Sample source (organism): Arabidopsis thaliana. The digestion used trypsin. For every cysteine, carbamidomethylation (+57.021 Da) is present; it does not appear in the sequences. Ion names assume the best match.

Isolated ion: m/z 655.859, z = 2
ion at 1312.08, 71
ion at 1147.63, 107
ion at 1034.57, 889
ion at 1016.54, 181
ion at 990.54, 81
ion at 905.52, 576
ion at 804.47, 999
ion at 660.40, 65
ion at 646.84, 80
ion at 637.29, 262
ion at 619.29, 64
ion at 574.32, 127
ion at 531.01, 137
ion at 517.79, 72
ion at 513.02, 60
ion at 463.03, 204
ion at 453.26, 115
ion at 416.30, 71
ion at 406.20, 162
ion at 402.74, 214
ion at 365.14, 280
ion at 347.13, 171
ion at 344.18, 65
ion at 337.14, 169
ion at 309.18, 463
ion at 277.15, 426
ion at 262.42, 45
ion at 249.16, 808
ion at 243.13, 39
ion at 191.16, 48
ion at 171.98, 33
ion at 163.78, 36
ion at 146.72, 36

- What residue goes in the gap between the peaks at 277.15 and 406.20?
  Spacing 129.05 -> glutamate (E), residue mass 129.04.

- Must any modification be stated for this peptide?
  None to report.

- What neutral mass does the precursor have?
  From (m/z − 1.00728) × 2 we get 1309.703 Da.

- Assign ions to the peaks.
  416.30 (y3 +LRK); 804.47 (y6 +PQY); 402.74 (y6^2); 905.52 (y7 +T); 453.26 (y7^2); 1034.57 (y8 +E); 517.79 (y8^2); 1147.63 (y9 +L); 574.32 (y9^2); 277.15 (b2 +YL); 406.20 (b3 +E); 1016.54 (y8-18); 249.16 (a2); 646.84 (prec-18^2); 243.13 (LE internal); 344.18 (LET internal)

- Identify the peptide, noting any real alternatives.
  YLETPQYLRK, 0.99

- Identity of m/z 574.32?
  The ion at m/z 574.32 is y9^2, corresponding to the last 9 residues (LETPQYLRK), charge 2+.